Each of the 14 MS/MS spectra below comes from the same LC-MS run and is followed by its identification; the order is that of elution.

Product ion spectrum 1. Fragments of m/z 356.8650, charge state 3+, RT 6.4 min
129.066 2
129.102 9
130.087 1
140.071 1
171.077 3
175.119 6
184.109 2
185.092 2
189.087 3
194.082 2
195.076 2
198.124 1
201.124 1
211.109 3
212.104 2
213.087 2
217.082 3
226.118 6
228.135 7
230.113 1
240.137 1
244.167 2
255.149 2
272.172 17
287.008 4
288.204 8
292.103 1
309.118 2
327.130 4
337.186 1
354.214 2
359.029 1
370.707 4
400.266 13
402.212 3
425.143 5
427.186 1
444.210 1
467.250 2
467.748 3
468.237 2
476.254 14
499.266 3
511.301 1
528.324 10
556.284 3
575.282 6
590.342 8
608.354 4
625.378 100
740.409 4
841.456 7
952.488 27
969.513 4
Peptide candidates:
#1 VQTDPQKPR (99%)
Marked peaks: 175.119 (y1) | 185.092 (int(DP-CO)) | 189.087 (int(TD-CO)) | 198.124 (int(PQ-CO)) | 211.109 (b2-NH3) | 212.104 (int(QT-H2O)) | 213.087 (int(DP)) | 217.082 (int(TD)) | 226.118 (int(PQ)) | 228.135 (b2) | 230.113 (int(QT)) | 255.149 (y2-NH3) | 272.172 (y2) | 354.214 (int(PQK)) | 370.707 (y6 2+) | 400.266 (y3) | 427.186 (b4-NH3) | 444.210 (b4) | 476.254 (y8-H2O 2+) | 511.301 (y4-NH3) | 528.324 (y4) | 608.354 (y5-NH3) | 625.378 (y5) | 740.409 (y6) | 841.456 (y7) | 952.488 (y8-NH3) | 969.513 (y8)

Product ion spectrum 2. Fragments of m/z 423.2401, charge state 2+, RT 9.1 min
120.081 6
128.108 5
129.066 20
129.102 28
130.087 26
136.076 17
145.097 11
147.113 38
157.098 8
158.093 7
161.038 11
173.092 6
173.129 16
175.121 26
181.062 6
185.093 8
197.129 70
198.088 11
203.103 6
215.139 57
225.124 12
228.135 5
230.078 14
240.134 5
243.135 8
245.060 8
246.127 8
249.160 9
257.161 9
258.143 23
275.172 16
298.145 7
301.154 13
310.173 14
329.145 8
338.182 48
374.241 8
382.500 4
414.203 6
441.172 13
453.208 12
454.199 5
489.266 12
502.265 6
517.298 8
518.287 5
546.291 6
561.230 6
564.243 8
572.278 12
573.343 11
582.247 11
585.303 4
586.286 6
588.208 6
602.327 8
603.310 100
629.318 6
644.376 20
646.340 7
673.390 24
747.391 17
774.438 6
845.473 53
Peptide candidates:
#1 AKEQELK (85%)
#2 something unlisted (15%)
Marked peaks: 129.102 (y1-H2O) | 130.087 (y1-NH3) | 147.113 (y1) | 517.298 (y4) | 586.286 (b5) | 629.318 (y5-NH3) | 646.340 (y5) | 774.438 (y6) | 845.473 (parent)

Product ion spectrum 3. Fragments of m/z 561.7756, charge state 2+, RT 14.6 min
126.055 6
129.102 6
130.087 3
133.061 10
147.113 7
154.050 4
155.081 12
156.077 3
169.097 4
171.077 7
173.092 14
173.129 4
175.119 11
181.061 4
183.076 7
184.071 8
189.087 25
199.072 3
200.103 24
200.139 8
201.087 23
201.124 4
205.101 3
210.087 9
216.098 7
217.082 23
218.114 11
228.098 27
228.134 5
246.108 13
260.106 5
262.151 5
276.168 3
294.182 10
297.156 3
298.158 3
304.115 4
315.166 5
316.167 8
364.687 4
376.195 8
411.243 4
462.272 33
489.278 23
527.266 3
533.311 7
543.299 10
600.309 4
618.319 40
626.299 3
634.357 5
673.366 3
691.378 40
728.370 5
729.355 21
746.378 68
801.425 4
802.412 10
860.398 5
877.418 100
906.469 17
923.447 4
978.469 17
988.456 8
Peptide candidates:
#1 SESQGTAPAFK (99%)
Marked peaks: 129.102 (y1-H2O) | 130.087 (y1-NH3) | 147.113 (y1) | 189.087 (a2) | 199.072 (b2-H2O) | 217.082 (b2) | 276.168 (y2-H2O) | 294.182 (y2) | 304.115 (b3) | 316.167 (int(PAF)) | 462.272 (y4) | 533.311 (y5) | 634.357 (y6) | 673.366 (y7-H2O) | 691.378 (y7) | 801.425 (y8-H2O) | 802.412 (y8-NH3) | 906.469 (y9)

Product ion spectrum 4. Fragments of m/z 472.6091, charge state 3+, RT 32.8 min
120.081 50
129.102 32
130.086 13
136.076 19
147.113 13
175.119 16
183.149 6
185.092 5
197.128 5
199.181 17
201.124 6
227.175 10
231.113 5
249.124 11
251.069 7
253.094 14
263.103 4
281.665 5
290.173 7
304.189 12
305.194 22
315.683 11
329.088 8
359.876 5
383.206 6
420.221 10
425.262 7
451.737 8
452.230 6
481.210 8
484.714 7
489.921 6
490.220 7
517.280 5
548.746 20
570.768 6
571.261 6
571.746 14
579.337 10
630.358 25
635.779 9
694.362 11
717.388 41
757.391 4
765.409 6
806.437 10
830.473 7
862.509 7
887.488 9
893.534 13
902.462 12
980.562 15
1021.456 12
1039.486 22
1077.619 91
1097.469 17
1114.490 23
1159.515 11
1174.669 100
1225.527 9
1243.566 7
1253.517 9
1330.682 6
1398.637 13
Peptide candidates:
#1 GALPPSPALPRPSR (90%)
Marked peaks: 175.119 (y1) | 893.534 (y8) | 980.562 (y9) | 1077.619 (y10) | 1174.669 (y11)

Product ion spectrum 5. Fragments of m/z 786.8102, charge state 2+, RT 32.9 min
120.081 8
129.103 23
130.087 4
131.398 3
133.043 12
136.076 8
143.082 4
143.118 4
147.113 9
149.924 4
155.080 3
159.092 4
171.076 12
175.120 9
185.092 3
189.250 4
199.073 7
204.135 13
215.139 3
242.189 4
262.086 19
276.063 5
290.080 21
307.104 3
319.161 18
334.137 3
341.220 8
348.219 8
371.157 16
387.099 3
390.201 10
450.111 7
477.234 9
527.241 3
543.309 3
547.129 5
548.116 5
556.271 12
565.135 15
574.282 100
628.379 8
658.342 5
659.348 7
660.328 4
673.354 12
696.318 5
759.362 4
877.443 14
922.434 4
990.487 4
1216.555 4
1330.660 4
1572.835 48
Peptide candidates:
#1 C[Carbamidomethyl]EC[Carbamidomethyl]DMGFVPSADGK (99%)
Marked peaks: 120.081 (F immonium) | 129.103 (y1-H2O) | 130.087 (y1-NH3) | 133.043 (a1) | 147.113 (y1) | 185.092 (int(PS)) | 204.135 (y2) | 262.086 (a2) | 276.063 (int(C[Carbamidomethyl]D)) | 290.080 (b2) | 319.161 (y3) | 371.157 (int(PSAD)) | 390.201 (y4) | 450.111 (b3) | 477.234 (y5) | 547.129 (b4-H2O) | 556.271 (y6-H2O) | 565.135 (b4) | 574.282 (y6) | 673.354 (y7) | 877.443 (y9)

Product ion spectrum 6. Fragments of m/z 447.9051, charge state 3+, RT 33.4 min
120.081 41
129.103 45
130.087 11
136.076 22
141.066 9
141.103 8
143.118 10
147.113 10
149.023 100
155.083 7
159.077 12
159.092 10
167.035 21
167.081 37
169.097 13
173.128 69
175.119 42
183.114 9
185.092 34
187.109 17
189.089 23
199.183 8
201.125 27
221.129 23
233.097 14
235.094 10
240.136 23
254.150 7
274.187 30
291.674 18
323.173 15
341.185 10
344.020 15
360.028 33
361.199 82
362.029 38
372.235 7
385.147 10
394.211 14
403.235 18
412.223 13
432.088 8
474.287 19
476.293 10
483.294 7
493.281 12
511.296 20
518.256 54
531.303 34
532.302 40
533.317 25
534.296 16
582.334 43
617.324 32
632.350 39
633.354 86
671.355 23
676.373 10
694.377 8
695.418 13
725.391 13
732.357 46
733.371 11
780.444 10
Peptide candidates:
#1 APAATVVDVDEVR (98%)
Marked peaks: 141.103 (a2) | 169.097 (b2) | 175.119 (y1) | 240.136 (b3) | 274.187 (y2) | 341.185 (int(PAAT)) | 394.211 (b5-H2O) | 403.235 (y3) | 412.223 (b5) | 483.294 (a6) | 493.281 (b6-H2O) | 511.296 (b6) | 518.256 (y4) | 617.324 (y5) | 671.355 (parent 2+) | 725.391 (b8) | 732.357 (y6)

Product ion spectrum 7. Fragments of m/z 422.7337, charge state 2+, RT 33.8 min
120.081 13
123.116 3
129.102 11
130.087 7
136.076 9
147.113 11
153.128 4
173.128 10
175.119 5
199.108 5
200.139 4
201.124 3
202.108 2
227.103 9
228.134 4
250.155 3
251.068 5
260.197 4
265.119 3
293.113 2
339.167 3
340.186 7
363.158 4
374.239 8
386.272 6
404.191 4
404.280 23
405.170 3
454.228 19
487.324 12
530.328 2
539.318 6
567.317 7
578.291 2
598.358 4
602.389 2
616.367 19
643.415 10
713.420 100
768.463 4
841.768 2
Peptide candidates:
#1 MPEINIK (99%)
Marked peaks: 129.102 (y1-H2O) | 130.087 (y1-NH3) | 147.113 (y1) | 199.108 (int(PE-CO)) | 200.139 (int(IN-CO)) | 227.103 (int(PE)) | 228.134 (int(IN)) | 260.197 (y2) | 340.186 (int(PEI)) | 374.239 (y3) | 454.228 (int(PEIN)) | 487.324 (y4) | 567.317 (int(PEINI)) | 598.358 (y5-H2O) | 616.367 (y5) | 713.420 (y6)

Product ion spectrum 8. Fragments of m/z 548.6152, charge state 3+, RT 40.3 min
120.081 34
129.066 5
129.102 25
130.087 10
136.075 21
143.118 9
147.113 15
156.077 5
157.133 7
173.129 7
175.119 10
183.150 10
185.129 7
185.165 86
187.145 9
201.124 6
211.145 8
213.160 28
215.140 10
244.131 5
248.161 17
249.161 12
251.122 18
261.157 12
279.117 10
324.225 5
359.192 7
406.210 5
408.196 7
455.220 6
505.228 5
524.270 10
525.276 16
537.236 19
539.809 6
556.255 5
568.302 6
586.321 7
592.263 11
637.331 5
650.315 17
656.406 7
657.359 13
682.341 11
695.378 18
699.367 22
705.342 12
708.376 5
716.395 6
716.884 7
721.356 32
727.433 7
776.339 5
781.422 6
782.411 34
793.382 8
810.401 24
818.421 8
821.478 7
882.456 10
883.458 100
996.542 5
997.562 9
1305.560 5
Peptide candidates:
#1 LPIDENQLALEM[Oxidation]NK (99%)
Marked peaks: 129.102 (y1-H2O) | 130.087 (y1-NH3) | 147.113 (y1) | 183.150 (a2) | 211.145 (b2) | 244.131 (y2-NH3) | 261.157 (y2) | 324.225 (b3) | 408.196 (y3) | 537.236 (y4) | 568.302 (b5) | 586.321 (y5-CH4SO) | 650.315 (y5) | 657.359 (y6-CH4SO) | 682.341 (b6) | 721.356 (y6) | 782.411 (a7) | 793.382 (b7-NH3) | 810.401 (b7)

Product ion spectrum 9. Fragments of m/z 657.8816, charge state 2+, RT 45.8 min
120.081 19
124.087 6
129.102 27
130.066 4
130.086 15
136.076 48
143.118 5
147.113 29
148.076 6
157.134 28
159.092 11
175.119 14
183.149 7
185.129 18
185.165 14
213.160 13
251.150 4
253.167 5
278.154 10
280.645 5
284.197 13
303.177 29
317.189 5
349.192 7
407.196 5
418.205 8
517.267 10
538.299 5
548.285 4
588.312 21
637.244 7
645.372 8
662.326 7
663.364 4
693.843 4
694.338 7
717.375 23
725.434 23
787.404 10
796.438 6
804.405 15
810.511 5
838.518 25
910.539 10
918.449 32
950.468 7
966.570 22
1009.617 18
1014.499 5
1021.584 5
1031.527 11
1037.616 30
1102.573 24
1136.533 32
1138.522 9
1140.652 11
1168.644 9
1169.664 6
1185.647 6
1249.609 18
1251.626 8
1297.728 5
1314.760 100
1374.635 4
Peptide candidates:
#1 LRLEVNLQAMK (99%)
Marked peaks: 129.102 (y1-H2O) | 130.086 (y1-NH3) | 147.113 (y1) | 253.167 (b2-NH3) | 278.154 (y2) | 349.192 (y3) | 725.434 (b6) | 838.518 (b7) | 966.570 (b8) | 1009.617 (a9) | 1037.616 (b9) | 1140.652 (a10) | 1168.644 (b10) | 1314.760 (parent)
Probable co-eluting peptide: LASTLVHLGEYQAAVDGAR (3+, m/z 657.68): 175.119 (y1) | 185.129 (b2) | 303.177 (y3) | 418.205 (y4) | 588.312 (y6) | 787.404 (y8) | 950.468 (y9) | 1136.533 (y11)

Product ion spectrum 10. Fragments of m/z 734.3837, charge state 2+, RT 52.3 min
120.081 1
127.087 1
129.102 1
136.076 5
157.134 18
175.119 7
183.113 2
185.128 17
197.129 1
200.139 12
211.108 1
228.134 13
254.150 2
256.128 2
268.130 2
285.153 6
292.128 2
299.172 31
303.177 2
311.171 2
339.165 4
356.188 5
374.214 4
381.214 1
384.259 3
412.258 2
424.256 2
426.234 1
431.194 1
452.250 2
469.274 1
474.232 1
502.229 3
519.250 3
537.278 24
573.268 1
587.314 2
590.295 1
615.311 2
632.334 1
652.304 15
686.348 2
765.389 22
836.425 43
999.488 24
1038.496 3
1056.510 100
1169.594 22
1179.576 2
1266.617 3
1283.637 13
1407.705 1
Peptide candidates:
#1 ALNLGYALDYAQR (99%)
Marked peaks: 136.076 (Y immonium) | 157.134 (a2) | 175.119 (y1) | 185.128 (b2) | 200.139 (int(LN-CO)) | 228.134 (int(LN)) | 285.153 (int(NLG)) | 292.128 (int(GYA)) | 299.172 (b3) | 303.177 (y2) | 374.214 (y3) | 384.259 (a4) | 412.258 (b4) | 452.250 (b5-NH3) | 469.274 (b5) | 537.278 (y4) | 615.311 (b6-NH3) | 632.334 (b6) | 652.304 (y5) | 686.348 (b7-NH3) | 765.389 (y6) | 836.425 (y7) | 999.488 (y8) | 1038.496 (y9-H2O) | 1056.510 (y9) | 1169.594 (y10) | 1266.617 (y11-NH3) | 1283.637 (y11)

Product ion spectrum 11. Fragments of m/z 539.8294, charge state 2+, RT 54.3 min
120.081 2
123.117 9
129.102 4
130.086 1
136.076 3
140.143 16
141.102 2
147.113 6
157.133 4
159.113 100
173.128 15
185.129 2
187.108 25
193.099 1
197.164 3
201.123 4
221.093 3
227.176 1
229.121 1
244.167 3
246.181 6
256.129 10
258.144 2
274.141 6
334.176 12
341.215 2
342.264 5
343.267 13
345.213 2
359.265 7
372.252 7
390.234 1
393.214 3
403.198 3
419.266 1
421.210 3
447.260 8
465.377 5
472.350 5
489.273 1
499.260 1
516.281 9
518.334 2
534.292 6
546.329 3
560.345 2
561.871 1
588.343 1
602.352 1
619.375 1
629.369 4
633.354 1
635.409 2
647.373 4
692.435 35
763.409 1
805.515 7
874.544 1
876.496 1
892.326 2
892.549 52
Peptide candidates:
#1 SVSIGYLLVK (99%)
Marked peaks: 129.102 (y1-H2O) | 130.086 (y1-NH3) | 136.076 (Y immonium) | 147.113 (y1) | 159.113 (a2) | 173.128 (int(SI-CO)) | 187.108 (b2) | 193.099 (int(GY-CO)) | 201.123 (int(SI)) | 221.093 (int(GY)) | 227.176 (int(LL)) | 246.181 (y2) | 256.129 (b3-H2O) | 258.144 (int(SIG)) | 274.141 (b3) | 334.176 (int(IGY)) | 359.265 (y3) | 421.210 (int(SIGY)) | 447.260 (int(IGYL)) | 472.350 (y4) | 635.409 (y5) | 692.435 (y6) | 805.515 (y7) | 874.544 (y8-H2O) | 892.549 (y8)

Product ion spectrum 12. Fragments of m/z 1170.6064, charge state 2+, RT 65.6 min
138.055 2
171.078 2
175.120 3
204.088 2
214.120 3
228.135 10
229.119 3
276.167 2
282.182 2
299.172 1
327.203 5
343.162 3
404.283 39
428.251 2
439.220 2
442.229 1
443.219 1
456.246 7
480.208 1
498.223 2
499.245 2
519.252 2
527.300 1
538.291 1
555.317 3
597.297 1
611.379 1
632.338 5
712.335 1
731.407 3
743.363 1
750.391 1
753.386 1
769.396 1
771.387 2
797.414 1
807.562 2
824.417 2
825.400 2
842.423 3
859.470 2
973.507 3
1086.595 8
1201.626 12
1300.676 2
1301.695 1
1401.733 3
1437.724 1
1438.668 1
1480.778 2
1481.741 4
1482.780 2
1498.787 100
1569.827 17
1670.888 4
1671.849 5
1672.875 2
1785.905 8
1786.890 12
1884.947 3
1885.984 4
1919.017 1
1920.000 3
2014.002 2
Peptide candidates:
#1 LNVEVDTAPTVDLNQVLNETR (99%)
Marked peaks: 175.120 (y1) | 214.120 (int(NV)) | 228.135 (b2) | 229.119 (int(VE)) | 276.167 (y2) | 327.203 (b3) | 343.162 (int(NVE)) | 428.251 (a4) | 439.220 (b4-NH3) | 442.229 (int(NVEV)) | 456.246 (b4) | 519.252 (y4) | 538.291 (b5-NH3) | 555.317 (b5) | 632.338 (y5) | 731.407 (y6) | 753.386 (b7-H2O) | 771.387 (b7) | 824.417 (b8-H2O) | 825.400 (b8-NH3) | 842.423 (b8) | 859.470 (y7) | 973.507 (y8) | 1086.595 (y9) | 1201.626 (y10) | 1300.676 (y11) | 1401.733 (y12) | 1480.778 (y13-H2O) | 1481.741 (b14) | 1498.787 (y13) | 1569.827 (y14) | 1670.888 (y15) | 1785.905 (y16) | 1884.947 (y17) | 2014.002 (y18)

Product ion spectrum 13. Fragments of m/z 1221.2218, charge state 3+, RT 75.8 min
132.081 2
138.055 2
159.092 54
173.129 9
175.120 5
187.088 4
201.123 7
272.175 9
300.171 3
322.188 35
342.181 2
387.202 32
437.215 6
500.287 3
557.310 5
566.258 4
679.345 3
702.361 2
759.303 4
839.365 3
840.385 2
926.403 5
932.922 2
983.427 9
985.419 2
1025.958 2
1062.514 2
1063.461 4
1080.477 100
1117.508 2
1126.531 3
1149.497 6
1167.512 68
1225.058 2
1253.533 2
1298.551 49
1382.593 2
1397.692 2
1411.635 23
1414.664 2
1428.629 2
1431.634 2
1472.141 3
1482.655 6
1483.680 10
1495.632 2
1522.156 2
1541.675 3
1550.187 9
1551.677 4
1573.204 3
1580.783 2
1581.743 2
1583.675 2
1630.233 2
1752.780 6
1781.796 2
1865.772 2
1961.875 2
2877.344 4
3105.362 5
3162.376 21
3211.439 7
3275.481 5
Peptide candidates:
#1 SLWIGYSFLM[Oxidation]HTGAGDQGGGQALMSPGSC[Carbamidomethyl]LEDFR (99%)
Marked peaks: 159.092 (W immonium) | 173.129 (a2) | 175.120 (y1) | 201.123 (b2) | 272.175 (int(LW-CO)) | 300.171 (int(LW)) | 322.188 (y2) | 387.202 (b3) | 437.215 (y3) | 500.287 (b4) | 557.310 (b5) | 566.258 (y4) | 679.345 (y5) | 702.361 (b6-H2O) | 839.365 (y6) | 926.403 (y7) | 983.427 (y8) | 1063.461 (y9-NH3) | 1080.477 (y9) | 1117.508 (b22-NH3 2+) | 1149.497 (y10-H2O) | 1167.512 (y10) | 1298.551 (y11) | 1411.635 (y12) | 1781.796 (y17) | 3105.362 (y29) | 3162.376 (y30) | 3275.481 (y31)

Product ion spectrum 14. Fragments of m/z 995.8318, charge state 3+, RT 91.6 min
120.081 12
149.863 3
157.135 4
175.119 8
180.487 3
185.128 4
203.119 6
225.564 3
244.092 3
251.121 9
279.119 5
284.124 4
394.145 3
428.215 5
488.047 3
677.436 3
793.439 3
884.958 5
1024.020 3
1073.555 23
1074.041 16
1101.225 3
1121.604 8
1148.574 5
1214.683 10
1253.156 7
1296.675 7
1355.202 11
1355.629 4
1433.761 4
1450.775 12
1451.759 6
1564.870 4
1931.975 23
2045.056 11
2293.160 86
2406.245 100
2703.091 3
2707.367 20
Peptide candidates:
#1 FMDSVIFTLYNYASNQREEYLLLR (90%)
Marked peaks: 120.081 (F immonium) | 175.119 (y1) | 251.121 (a2) | 279.119 (b2) | 394.145 (b3) | 677.436 (y5) | 884.958 (y14 2+) | 1073.555 (y17 2+) | 1253.156 (y20 2+) | 1296.675 (y21 2+) | 1931.975 (y15) | 2045.056 (y16) | 2293.160 (y18) | 2406.245 (y19) | 2707.367 (y22)

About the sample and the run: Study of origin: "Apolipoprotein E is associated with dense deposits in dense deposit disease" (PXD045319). Origin (species): Homo sapiens. Recorded for this sample: material: laser-microdissected glomeruli (FFPE kidney biopsy). Digestion of the proteins employed trypsin.